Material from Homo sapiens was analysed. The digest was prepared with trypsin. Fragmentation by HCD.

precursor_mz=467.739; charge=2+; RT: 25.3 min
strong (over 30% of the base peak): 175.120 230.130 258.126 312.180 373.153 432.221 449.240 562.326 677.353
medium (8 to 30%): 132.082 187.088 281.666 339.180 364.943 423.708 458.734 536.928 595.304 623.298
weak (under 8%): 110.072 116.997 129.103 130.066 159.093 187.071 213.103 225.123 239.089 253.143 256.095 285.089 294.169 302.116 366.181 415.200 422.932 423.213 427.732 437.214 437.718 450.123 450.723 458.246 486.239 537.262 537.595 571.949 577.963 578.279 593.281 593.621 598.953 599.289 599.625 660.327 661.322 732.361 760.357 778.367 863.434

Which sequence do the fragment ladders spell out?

Converting the precursor at m/z 467.739 (2+) to neutral mass gives 933.463 Da.

y ions, from the C-terminus, starting at water plus a proton (19.018):
y1 175.120: +156.102 = R
y2 312.180: +137.060 = H
y3 449.240: +137.060 = H
y4 562.326: +113.086 = L/I
y5 677.353: +115.027 = D
y6 863.434: +186.081 = W
Gap between the last y ion and the whole peptide (MH+): 71.04 = A

b series, N-terminal residue first, counted from a proton (1.007):
b2 258.126: +257.119 = a gap, perhaps A + W, or E + K, or E + Q
b3 373.153: +115.027 = D
b4 486.239: +113.086 = L/I
b5 623.298: +137.059 = H
b6 760.357: +137.059 = H
From the final b ion to the full peptide (MH+, water subtracted): 156.10 = R

Record: peptide AWDLHHR, matched; mass 933.457 Da, calculated. Telling L from I takes more than these masses.

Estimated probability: 0.99
Peak identities: {"imm. H": 110.072, "imm. W": 159.093, "y1": 175.120, "a2": 230.130, "b2": 258.126, "y4++": 281.666, "y2-H2O": 294.169, "internal WD": 302.116, "y2": 312.180, "y5++": 339.180, "internal DLH": 366.181, "b3": 373.153, "internal WDL": 415.200, "y6-H2O++": 423.213, "y6-NH3++": 423.708, "y6++": 432.221, "y3": 449.240, "a4": 458.246, "precursor-H2O++": 458.734, "b4": 486.239, "y4": 562.326, "a5": 595.304, "b5": 623.298, "y5-NH3": 660.327, "y5": 677.353, "a6": 732.361, "b6": 760.357, "y6": 863.434}